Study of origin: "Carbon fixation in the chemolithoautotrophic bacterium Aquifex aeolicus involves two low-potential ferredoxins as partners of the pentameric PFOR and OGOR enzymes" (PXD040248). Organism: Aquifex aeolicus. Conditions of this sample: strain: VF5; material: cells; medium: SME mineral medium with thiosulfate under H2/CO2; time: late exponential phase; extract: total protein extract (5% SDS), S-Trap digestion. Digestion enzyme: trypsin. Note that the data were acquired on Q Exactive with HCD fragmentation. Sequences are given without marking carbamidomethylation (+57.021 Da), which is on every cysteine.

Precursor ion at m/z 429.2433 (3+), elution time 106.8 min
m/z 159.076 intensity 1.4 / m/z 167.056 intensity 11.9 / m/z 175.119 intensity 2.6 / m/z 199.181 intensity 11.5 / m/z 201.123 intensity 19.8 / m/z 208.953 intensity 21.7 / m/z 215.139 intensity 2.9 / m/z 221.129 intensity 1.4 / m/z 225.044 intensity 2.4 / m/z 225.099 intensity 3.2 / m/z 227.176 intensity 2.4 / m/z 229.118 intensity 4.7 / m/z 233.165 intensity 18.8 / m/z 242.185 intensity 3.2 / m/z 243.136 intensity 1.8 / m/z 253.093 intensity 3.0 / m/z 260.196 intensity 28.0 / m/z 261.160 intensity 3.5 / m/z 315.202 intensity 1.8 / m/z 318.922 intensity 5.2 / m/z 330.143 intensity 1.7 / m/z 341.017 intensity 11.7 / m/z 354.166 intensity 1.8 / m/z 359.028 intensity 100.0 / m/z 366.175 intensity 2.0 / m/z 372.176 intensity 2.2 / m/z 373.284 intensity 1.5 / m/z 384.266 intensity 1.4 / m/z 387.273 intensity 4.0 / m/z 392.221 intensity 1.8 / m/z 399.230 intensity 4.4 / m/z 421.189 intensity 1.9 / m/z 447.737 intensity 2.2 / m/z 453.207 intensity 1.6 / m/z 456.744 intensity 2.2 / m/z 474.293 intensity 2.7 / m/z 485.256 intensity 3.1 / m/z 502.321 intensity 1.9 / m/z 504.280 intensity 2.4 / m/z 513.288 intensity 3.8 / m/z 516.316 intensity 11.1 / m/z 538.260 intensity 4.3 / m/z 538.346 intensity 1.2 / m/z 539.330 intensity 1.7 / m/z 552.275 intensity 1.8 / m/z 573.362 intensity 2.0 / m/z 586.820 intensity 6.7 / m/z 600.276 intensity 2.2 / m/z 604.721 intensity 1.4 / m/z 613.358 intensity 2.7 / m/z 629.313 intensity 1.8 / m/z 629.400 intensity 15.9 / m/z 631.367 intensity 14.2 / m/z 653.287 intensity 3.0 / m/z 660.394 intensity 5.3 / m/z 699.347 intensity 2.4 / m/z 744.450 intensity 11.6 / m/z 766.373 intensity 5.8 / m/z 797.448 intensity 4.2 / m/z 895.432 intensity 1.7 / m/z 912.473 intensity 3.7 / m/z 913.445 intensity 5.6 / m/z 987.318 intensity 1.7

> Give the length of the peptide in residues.
A total of 11 residues.

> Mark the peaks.
260.196 (y2 +LK), 474.293 (y4 +VD), 573.362 (y5 +V), 660.394 (y6 +S), 797.448 (y7 +H), 399.230 (y7^2), 912.473 (y8 +D), 456.744 (y8^2), 513.288 (y9^2 +L), 586.820 (y10^2 +F), 261.160 (b2 +LF), 242.185 (y2-18), 447.737 (y8-18^2), 504.280 (y9-18^2), 233.165 (a2), 366.175 (int LDH), 453.207 (int LDHS)

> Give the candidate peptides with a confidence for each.
LFLDHSVVDLK
Estimated probability: 0.99

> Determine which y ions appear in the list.
y2, y4, y5, y6, y7, y8, y9 and y10.